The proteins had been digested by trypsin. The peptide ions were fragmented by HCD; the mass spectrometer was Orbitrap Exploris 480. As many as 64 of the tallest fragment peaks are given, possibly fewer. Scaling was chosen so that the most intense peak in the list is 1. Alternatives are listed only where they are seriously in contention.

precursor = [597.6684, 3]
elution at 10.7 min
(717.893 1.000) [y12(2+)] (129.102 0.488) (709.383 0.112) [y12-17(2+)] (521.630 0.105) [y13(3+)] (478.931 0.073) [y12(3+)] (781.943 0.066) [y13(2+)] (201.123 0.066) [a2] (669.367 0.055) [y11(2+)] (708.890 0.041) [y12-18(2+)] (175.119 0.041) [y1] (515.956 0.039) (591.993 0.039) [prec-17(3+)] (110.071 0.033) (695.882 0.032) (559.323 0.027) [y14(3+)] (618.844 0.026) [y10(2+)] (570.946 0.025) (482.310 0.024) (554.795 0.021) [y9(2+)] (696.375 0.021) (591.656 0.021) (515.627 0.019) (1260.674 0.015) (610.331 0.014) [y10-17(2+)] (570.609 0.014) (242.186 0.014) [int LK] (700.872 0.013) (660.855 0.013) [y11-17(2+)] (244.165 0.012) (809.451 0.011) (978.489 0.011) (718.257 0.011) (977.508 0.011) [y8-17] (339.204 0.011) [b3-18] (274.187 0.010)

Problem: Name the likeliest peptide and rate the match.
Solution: DLKPTKNGQTYTIRR, 99%